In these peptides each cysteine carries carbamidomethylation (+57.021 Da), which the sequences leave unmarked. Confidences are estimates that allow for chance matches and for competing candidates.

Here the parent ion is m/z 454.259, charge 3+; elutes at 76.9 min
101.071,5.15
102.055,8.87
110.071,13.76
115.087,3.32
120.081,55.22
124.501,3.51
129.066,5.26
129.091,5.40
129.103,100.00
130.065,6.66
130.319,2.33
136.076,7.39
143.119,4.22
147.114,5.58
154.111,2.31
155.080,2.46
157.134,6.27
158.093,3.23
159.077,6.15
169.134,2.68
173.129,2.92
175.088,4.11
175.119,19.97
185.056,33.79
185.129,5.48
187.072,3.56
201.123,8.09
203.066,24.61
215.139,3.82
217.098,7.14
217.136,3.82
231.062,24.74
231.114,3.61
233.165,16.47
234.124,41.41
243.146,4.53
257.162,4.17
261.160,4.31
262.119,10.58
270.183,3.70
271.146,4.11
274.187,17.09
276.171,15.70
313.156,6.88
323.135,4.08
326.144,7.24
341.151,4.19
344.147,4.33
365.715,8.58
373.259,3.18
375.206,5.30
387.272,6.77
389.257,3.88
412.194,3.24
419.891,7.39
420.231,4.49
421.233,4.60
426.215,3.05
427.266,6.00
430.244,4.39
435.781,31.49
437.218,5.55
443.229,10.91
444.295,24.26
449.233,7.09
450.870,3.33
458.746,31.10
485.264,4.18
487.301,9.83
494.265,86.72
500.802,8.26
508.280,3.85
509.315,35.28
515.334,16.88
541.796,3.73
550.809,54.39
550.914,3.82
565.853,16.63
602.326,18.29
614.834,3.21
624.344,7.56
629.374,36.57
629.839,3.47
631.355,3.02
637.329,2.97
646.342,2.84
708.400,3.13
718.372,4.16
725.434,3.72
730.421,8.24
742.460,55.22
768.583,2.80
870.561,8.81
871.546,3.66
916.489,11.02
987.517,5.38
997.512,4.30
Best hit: DDLFKINAGIVR
Conf.: 99%
Could also be: none close
Mods: none | Theoretical neutral mass: 1359.7510 Da | Share of listed intensity explained: 36% | Backbone bonds with an ion: 10 of 11 | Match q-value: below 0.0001 | Neutral mass: 1359.755 Da
Identified fragments:
* 120.081 = imm. F
* 742.460 = y7
* 629.374 = y6
* 509.315 = y9++
* 435.781 = y8++
* 231.062 = b2
* 203.066 = a2
* 444.295 = y4
* 175.119 = y1
* 274.187 = y2
* 515.334 = y5
* 565.853 = y10++
* 870.561 = y8
* 500.802 = y9-NH3++
* 387.272 = y3
* 427.266 = y4-NH3
* 344.147 = b3
* 257.162 = y2-NH3
* 389.257 = internal LFK
* 725.434 = y7-NH3
* 270.183 = internal GIV
* 158.093 = y1-NH3

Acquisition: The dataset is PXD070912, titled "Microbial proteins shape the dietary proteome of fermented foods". Sample details: material: tempeh; extract: SDS lysate, S-Trap tryptic peptides. Proteins were cut into peptides with trypsin. Spectra were recorded on Orbitrap Exploris 480 using HCD fragmentation.